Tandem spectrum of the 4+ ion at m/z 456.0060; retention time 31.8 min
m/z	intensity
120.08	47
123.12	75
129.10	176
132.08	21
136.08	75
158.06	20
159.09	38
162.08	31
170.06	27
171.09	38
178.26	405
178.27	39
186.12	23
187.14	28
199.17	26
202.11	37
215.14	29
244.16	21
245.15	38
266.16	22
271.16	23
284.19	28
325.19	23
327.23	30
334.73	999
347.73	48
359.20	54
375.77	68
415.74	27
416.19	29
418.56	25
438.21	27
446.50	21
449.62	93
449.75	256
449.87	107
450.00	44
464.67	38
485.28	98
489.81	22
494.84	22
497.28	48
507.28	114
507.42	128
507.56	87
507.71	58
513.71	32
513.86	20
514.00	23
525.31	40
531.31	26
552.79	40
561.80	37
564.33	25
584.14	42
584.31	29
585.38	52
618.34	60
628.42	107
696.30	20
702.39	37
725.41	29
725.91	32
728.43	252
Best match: WGKTIIEYKTNKPSR - high
Modifications: none
Monoisotopic mass: 1819.9945 Da
Precursor error: +0.2 ppm
Share of listed intensity explained: 11%
Backbone bonds with an ion: 7 of 14
Taxon: Homo sapiens
Neutral mass: 1819.995 Da
Order taken from the database: W1-K3, T4-I5, T10-K12, P13-R15
Peak labels:
- y3, 359.20
- y6, 702.39
- y7(2+), 415.74
- y8(2+), 497.28
- y9(2+), 561.80
- y10(2+), 618.34
- y12(2+), 725.41
- y5-17, 584.31
- y9-18(2+), 552.79
- imm Y, 136.08
- imm W, 159.09
- y12(2+)+i, 725.91

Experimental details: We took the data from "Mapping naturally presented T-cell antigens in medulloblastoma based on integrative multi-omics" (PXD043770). Sample species: Homo sapiens. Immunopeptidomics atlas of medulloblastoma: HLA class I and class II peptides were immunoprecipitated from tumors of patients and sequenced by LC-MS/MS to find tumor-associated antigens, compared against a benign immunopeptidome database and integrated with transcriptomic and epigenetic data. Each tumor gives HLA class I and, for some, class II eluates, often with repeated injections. Sample details: material: brain tumor tissue; clinical group: medulloblastoma; extract: HLA class II immunoprecipitation (Tü39 and L243). The spectra come from peptides that were not subjected to protease digestion. The spectra come from Orbitrap Fusion Lumos, and fragmentation was by HCD.